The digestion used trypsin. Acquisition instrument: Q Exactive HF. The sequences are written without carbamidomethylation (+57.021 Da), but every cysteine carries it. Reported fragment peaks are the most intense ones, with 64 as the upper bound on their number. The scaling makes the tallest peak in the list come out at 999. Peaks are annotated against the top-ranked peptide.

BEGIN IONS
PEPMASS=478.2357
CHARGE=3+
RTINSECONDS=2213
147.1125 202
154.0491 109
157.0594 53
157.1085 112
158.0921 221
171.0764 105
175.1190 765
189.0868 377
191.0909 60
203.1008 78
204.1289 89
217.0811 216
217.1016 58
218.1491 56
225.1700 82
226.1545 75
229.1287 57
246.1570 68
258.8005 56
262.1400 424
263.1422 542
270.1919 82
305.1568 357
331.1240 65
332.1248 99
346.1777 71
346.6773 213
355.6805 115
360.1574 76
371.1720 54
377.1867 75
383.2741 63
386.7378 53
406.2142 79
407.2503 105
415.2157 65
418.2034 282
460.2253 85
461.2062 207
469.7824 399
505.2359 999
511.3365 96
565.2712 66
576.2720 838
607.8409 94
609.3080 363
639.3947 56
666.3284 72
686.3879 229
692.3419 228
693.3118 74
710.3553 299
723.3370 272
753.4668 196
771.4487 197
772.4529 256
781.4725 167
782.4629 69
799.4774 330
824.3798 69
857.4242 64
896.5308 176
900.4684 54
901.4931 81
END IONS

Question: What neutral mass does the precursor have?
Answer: From (m/z − 1.00728) × 3 we get 1431.685 Da.

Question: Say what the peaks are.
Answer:
- y1, 175.12
- y4, 418.20
- y5, 505.24
- y6, 576.27
- y7, 723.34
- y8, 824.38
- b2, 270.19
- b3, 407.25
- b3++, 204.13
- b5, 609.31
- b5++, 305.16
- b6, 710.36
- b6++, 355.68
- b7, 857.42
- b11++, 565.27
- y1-H2O, 157.11
- y1-NH3, 158.09
- y9-H2O++, 461.21
- b6-H2O, 692.34
- b6-H2O++, 346.68
- int DT-CO, 189.09
- int DT, 217.08
- int SGGE, 331.12

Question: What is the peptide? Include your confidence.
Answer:
* RIHSDTFASGGER	99%

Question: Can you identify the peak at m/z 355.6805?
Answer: Assignment for m/z 355.6805: b6++, i.e. the first 6 residues (RIHSDT), charge 2+.

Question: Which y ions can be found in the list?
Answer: y1, y4, y5, y6, y7 and y8.